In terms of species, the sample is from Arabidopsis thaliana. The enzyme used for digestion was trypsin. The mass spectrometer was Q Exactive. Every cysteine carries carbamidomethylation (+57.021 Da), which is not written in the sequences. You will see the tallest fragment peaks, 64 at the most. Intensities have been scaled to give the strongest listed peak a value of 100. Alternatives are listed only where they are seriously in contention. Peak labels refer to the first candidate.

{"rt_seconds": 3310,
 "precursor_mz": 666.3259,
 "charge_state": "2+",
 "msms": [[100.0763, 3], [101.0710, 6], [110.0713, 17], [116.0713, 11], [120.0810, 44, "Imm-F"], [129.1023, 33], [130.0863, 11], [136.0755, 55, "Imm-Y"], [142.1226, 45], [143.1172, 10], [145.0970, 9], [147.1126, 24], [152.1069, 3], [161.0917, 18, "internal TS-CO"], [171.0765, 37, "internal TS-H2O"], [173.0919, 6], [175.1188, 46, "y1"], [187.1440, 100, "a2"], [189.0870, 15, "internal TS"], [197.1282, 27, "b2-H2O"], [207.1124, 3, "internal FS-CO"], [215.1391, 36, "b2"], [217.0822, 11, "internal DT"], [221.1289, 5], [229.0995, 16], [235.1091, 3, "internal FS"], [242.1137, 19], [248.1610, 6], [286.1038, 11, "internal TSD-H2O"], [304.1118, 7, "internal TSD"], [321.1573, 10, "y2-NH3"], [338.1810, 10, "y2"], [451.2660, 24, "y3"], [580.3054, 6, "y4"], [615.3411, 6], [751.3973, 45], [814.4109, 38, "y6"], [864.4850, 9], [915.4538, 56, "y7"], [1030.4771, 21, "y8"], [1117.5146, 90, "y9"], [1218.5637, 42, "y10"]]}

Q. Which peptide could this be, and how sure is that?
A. ITSDTFSEIYR (almost certain, 99%)

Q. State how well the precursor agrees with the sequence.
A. The m/z calculates to 666.3275, so the error is -2.4 ppm.

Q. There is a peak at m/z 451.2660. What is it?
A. The signal at m/z 451.2660 corresponds to y3, namely the last 3 residues (IYR), charge 1+.